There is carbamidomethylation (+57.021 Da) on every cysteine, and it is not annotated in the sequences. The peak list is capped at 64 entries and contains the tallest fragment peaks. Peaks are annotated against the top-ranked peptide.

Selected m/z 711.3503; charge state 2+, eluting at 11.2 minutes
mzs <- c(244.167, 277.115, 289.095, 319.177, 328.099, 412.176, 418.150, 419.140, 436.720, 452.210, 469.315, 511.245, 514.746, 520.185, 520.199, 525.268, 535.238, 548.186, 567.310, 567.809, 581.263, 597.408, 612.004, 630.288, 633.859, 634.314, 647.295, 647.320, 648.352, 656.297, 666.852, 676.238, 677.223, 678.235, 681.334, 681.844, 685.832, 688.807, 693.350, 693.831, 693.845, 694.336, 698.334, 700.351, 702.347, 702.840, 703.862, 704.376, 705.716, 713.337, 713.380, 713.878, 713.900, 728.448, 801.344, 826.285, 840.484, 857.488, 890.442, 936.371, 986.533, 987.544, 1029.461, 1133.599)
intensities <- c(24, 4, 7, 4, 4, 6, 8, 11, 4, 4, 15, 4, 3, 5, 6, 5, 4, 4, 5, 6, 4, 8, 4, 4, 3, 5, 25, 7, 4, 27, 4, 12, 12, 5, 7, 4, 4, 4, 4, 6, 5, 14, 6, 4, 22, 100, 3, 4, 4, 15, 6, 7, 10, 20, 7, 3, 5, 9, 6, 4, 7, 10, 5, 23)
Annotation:
244.167,y2
277.115,int FE
289.095,b2
418.150,b3-H2O
419.140,b3-NH3
469.315,y4
548.186,b4-NH3
567.310,y9²⁺
567.809,y9²⁺ 13C
581.263,b9-NH3²⁺
597.408,y5
647.320,y10²⁺
676.238,b5-H2O
677.223,b5-NH3
702.347,prec-H2O²⁺
702.840,prec-NH3²⁺
728.448,y6
857.488,y7
936.371,b7-NH3
986.533,y8
1133.599,y9
Rank 1: QCFEEMKPKPK
Assignment confidence: confident
Elemental formula: C62H100N16O18S2; Mass error: +1.2 ppm; Share of listed intensity explained: 53%; Cleavages seen: 8 of 10; Precursor neutral mass: 1420.686 Da

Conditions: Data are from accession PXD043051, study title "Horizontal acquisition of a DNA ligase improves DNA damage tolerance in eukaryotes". Biological source: Adineta vaga. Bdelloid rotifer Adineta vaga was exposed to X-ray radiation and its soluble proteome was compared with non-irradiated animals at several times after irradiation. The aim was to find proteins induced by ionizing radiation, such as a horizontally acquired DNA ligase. Experimental condition: material: whole animal soluble protein extract. The protease used was trypsin. These spectra were measured on timsTOF Pro.